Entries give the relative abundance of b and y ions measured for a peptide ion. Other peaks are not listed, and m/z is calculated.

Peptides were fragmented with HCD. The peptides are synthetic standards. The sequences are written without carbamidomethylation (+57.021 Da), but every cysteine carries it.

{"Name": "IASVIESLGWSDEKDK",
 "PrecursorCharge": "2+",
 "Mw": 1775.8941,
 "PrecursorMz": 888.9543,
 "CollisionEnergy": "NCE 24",
 "peaks": [[147.113,10,"y1"],[185.128,7,"b2"],[262.140,7,"y2"],[272.160,6,"b3"],[371.229,38,"b4"],[484.313,14,"b5"],[519.277,11,"y4"],[613.356,8,"b6"],[634.304,7,"y5"],[721.336,33,"y6"],[753.378,10,"y13++"],[796.894,68,"y14++"],[832.412,13,"y15++"],[870.493,10,"b9"],[907.416,28,"y7"],[964.437,100,"y8"],[1077.521,11,"y9"],[1164.553,37,"y10"],[1293.596,59,"y11"],[1406.680,32,"y12"]]}

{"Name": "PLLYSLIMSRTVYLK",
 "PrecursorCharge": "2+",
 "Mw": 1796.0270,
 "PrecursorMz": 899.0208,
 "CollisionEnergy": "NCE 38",
 "peaks": [[147.113,15,"y1"],[211.144,100,"b2"],[260.197,11,"y2"],[324.228,34,"b3"],[423.260,7,"y3"],[487.292,7,"b4"],[574.324,7,"b5"],[866.509,6,"y7"],[997.550,22,"y8"],[1110.634,25,"y9"],[1223.718,10,"y10"],[1310.750,29,"y11"],[1473.813,27,"y12"],[1586.897,12,"y13"]]}

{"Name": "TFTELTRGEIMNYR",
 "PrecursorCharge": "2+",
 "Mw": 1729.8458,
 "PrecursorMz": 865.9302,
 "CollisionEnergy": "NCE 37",
 "peaks": [[175.119,100,"y1"],[249.123,54,"b2"],[350.171,13,"b3"],[583.266,16,"y4"],[626.827,17,"y10++"],[696.350,15,"y5"],[882.414,46,"y7"],[1035.510,32,"b9"],[1393.678,15,"b12"]]}

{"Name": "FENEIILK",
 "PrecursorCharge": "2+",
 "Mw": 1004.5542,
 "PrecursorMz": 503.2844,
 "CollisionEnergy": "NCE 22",
 "peaks": [[147.113,13,"y1"],[260.197,16,"y2"],[277.118,61,"b2"],[365.229,1,"y6++"],[373.281,9,"y3"],[391.161,4,"b3"],[429.750,2,"y7++"],[486.365,6,"y4"],[520.204,5,"b4"],[615.408,8,"y5"],[633.288,6,"b5"],[729.451,100,"y6"],[746.372,8,"b6"],[858.493,23,"y7"]]}

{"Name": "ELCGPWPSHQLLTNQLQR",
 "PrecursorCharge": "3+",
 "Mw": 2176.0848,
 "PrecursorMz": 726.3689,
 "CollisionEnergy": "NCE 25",
 "peaks": [[175.119,5,"y1"],[243.134,17,"b2"],[303.178,4,"y2"],[329.685,1,"y5++"],[380.209,2,"y6++"],[403.165,9,"b3"],[416.262,5,"y3"],[436.751,2,"y7++"],[460.186,2,"b4"],[532.735,2,"b9++"],[544.320,5,"y4"],[557.239,1,"b5"],[557.322,1,"y9++"],[596.764,1,"b10++"],[625.852,7,"y10++"],[653.306,4,"b11++"],[658.363,11,"y5"],[669.368,4,"y11++"],[717.894,100,"y12++"],[743.318,3,"b6"],[759.411,28,"y6"],[810.934,11,"y13++"],[859.460,45,"y14++"],[872.495,18,"y7"],[881.422,1,"b15++"],[887.971,79,"y15++"],[967.986,51,"y16++"],[985.579,7,"y8"],[1064.462,1,"b9"],[1113.637,4,"y9"],[1250.696,1,"y10"],[1305.604,1,"b11"],[1434.781,4,"y12"]]}

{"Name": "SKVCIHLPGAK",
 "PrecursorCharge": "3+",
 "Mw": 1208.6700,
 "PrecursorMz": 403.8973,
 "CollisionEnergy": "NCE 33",
 "peaks": [[147.113,59,"y1"],[186.616,7,"y4++"],[216.134,15,"b2"],[218.150,12,"y2"],[275.171,33,"y3"],[311.687,12,"y6++"],[315.203,7,"b3"],[363.192,19,"b6++"],[372.224,100,"y4"],[448.245,34,"y8++"],[485.308,23,"y5"],[497.779,34,"y9++"],[561.826,9,"y10++"],[622.367,22,"y6"],[725.376,18,"b6"],[735.451,11,"y7"]]}

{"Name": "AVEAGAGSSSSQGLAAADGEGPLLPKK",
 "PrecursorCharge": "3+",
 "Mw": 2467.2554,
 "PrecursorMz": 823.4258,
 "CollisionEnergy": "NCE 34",
 "peaks": [[147.113,8,"y1"],[171.113,87,"b2"],[275.208,6,"y2"],[300.155,48,"b3"],[371.193,9,"b4"],[372.261,100,"y3"],[428.214,9,"b5"],[485.345,18,"y4"],[499.251,6,"b6"],[556.273,4,"b7"],[633.856,3,"y13++"],[695.481,13,"y6"],[752.503,23,"y7"],[913.486,8,"y19++"],[938.567,29,"y9"],[957.002,4,"y20++"],[985.513,13,"y21++"],[1021.032,5,"y22++"],[1049.542,6,"y23++"],[1053.594,19,"y10"],[1085.061,5,"y24++"],[1124.631,29,"y11"],[1195.668,33,"y12"],[1266.705,37,"y13"],[1379.789,3,"y14"],[1436.811,21,"y15"],[1651.901,6,"y17"],[1738.933,3,"y18"]]}

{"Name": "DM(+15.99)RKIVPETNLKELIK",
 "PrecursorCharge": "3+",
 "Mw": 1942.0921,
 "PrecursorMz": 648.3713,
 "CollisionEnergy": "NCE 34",
 "peaks": [[147.113,100,"y1"],[187.144,2,"y3++"],[260.197,27,"y2"],[263.070,3,"b2"],[274.136,2,"b4++"],[330.679,13,"b5++"],[373.281,10,"y3"],[380.213,18,"b6++"],[419.171,3,"b3"],[428.739,5,"b7++"],[429.276,2,"y7++"],[479.800,11,"y8++"],[493.260,7,"b8++"],[543.784,2,"b9++"],[544.322,2,"y9++"],[547.266,9,"b4"],[592.848,45,"y10++"],[600.806,6,"b10++"],[642.382,8,"y11++"],[657.348,8,"b11++"],[660.350,14,"b5"],[721.395,3,"b12++"],[743.503,8,"y6"],[759.418,33,"b6"],[785.917,9,"b13++"],[842.459,7,"b14++"],[857.545,9,"y7"],[899.001,3,"b15++"],[958.593,12,"y8"],[985.514,4,"b8"],[1087.636,5,"y9"],[1184.688,14,"y10"]]}

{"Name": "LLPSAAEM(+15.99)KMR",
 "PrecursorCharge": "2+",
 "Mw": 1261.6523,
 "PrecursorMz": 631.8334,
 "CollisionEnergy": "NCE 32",
 "peaks": [[175.119,3,"y1"],[227.175,6,"b2"],[391.188,2,"y6++"],[470.223,8,"y8++"],[518.749,100,"y9++"],[544.778,1,"b10++"],[575.291,6,"y10++"],[581.290,4,"y4"],[710.332,5,"y5"],[781.370,7,"y6"],[852.407,17,"y7"],[939.439,10,"y8"],[1036.491,18,"y9"]]}

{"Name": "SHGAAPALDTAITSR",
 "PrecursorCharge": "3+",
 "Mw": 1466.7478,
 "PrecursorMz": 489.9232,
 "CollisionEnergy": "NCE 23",
 "peaks": [[175.119,2,"y1"],[225.098,9,"b2"],[238.645,4,"y4++"],[261.127,16,"b6++"],[262.151,9,"y2"],[274.164,1,"y5++"],[282.120,1,"b3"],[296.646,8,"b7++"],[324.687,10,"y6++"],[353.188,20,"b8++"],[363.199,47,"y3"],[382.201,3,"y7++"],[410.701,20,"b9++"],[424.194,27,"b5"],[461.225,36,"b10++"],[476.283,100,"y4"],[496.743,8,"b11++"],[521.247,2,"b6"],[522.788,2,"y10++"],[547.320,49,"y5"],[553.285,2,"b12++"],[558.306,1,"y11++"],[592.284,85,"b7"],[603.809,3,"b13++"],[648.367,29,"y6"],[705.368,20,"b8"],[763.394,35,"y7"],[820.395,17,"b9"],[876.479,3,"y8"],[921.442,2,"b10"],[947.516,1,"y9"],[992.480,6,"b11"],[1044.568,1,"y10"]]}

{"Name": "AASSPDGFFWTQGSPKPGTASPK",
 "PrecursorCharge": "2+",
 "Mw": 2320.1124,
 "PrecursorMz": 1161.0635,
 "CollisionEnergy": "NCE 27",
 "peaks": [[244.166,27,"y2"],[331.198,34,"y3"],[402.235,12,"y4"],[657.357,100,"y7"],[880.384,15,"b9"],[882.504,57,"y9"],[896.954,66,"y17++"],[1002.994,60,"y19++"],[1026.558,58,"y11"],[1046.510,30,"y20++"],[1066.463,23,"b10"],[1090.026,34,"y21++"],[1125.545,15,"y22++"],[1154.616,23,"y12"],[1167.510,15,"b11"],[1255.664,53,"y13"],[1295.569,16,"b12"],[1441.743,43,"y14"],[1588.812,38,"y15"],[1792.902,14,"y17"]]}

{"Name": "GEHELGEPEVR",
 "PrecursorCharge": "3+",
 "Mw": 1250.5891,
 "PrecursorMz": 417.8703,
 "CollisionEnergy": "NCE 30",
 "peaks": [[175.119,13,"y1"],[187.071,13,"b2"],[250.645,87,"y4++"],[274.187,39,"y2"],[283.632,1,"b5++"],[312.143,2,"b6++"],[324.130,15,"b3"],[376.664,3,"b7++"],[403.230,32,"y3"],[453.173,24,"b4"],[500.283,100,"y4"],[566.257,13,"b5"],[623.278,25,"b6"],[629.325,2,"y5"],[686.347,2,"y6"],[752.321,11,"b7"]]}

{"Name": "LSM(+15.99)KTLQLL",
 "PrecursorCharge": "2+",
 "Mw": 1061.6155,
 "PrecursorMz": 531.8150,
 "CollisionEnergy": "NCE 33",
 "peaks": [[132.102,56,"y1"],[201.123,33,"b2"],[245.186,74,"y2"],[345.696,6,"b6++"],[348.159,9,"b3"],[373.245,5,"y3"],[409.726,21,"b7++"],[466.268,4,"b8++"],[476.254,16,"b4"],[577.301,26,"b5"],[690.385,29,"b6"],[715.471,19,"y6"],[818.444,100,"b7"],[862.507,18,"y7"],[931.528,16,"b8"],[949.539,29,"y8"]]}

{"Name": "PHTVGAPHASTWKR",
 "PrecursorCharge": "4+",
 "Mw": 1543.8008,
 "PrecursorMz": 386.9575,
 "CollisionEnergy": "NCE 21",
 "peaks": [[175.119,11,"y1"],[235.119,50,"b2"],[303.214,20,"y2"],[328.179,49,"y8+++"],[339.190,3,"y5++"],[370.865,3,"y10+++"],[374.709,19,"y6++"],[403.888,4,"y11+++"],[437.570,16,"y12+++"],[443.238,35,"y7++"],[483.257,92,"y13+++"],[491.764,57,"y8++"],[492.257,47,"b5"],[555.794,100,"y10++"],[563.294,18,"b6"],[605.328,13,"y11++"],[677.373,3,"y5"],[748.410,10,"y6"]]}